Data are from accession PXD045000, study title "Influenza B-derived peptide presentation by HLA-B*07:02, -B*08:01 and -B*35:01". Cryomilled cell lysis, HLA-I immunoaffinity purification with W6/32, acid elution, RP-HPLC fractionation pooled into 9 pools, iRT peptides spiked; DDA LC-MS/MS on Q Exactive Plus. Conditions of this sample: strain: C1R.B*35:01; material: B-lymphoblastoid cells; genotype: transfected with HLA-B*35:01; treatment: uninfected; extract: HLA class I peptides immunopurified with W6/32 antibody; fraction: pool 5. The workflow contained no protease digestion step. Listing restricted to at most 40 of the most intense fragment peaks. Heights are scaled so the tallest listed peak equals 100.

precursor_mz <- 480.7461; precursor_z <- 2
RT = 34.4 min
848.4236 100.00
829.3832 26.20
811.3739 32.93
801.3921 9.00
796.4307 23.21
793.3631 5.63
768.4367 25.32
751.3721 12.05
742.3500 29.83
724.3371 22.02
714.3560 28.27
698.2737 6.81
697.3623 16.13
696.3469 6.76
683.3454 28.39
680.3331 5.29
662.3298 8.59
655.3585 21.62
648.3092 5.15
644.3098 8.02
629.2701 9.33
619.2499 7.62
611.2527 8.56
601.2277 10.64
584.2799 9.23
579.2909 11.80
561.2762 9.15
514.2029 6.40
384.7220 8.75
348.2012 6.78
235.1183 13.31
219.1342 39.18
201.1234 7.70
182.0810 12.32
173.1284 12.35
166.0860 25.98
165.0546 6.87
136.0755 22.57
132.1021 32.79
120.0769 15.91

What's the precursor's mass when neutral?
Evaluating 2 × (m/z − 1.00728) gives 959.478 Da.

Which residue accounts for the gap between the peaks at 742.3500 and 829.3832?
A residue mass of 87.0320, that of serine (S), matches the observed gap of 87.0332.

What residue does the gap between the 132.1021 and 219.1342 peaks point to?
The two peaks differ by 87.0321; this matches serine (S), residue mass 87.0320.

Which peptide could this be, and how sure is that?
LPHGSSYSL
Posterior probability: 0.99

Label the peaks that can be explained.
132.1021,y1
136.0755,imm. Y
201.1234,y2-H2O
219.1342,y2
348.2012,b3
561.2762,b6-H2O
579.2909,b6
629.2701,int PHGSSY
714.3560,a7
724.3371,b7-H2O
742.3500,b7
801.3921,a8
811.3739,b8-H2O
829.3832,b8